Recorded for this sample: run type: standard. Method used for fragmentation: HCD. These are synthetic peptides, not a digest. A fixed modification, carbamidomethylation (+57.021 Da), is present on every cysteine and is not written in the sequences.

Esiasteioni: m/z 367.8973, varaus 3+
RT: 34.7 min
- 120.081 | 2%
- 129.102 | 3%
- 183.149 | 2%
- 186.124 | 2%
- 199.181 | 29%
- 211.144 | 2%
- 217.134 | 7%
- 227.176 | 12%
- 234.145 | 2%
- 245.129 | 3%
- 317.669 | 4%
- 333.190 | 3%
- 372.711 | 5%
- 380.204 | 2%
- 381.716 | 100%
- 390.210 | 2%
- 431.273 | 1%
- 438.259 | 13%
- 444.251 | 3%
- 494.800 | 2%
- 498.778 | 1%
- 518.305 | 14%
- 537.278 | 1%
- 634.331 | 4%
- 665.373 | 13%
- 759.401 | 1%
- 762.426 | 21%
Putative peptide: ILIPFSQRK, probability 99%
Molecular formula: C52H88N14O12; Bonds covered: 6 of 8; Neutral mass: 1100.670 Da; Order taken from the database: Q7-K9
Marked peaks: y(3) at 431.273, y(4) at 518.305, y(5) at 665.373, y(5)²⁺ at 333.190, y(6) at 762.426, y(6)²⁺ at 381.716, y(7)²⁺ at 438.259, y(8)²⁺ at 494.800, b(2) at 227.176, y(1)-H2O at 129.102, y(6)-H2O²⁺ at 372.711, a(2) at 199.181, IP-CO internal at 183.149, IP internal at 211.144, PF-CO internal at 217.134, PF internal at 245.129, imm. F at 120.081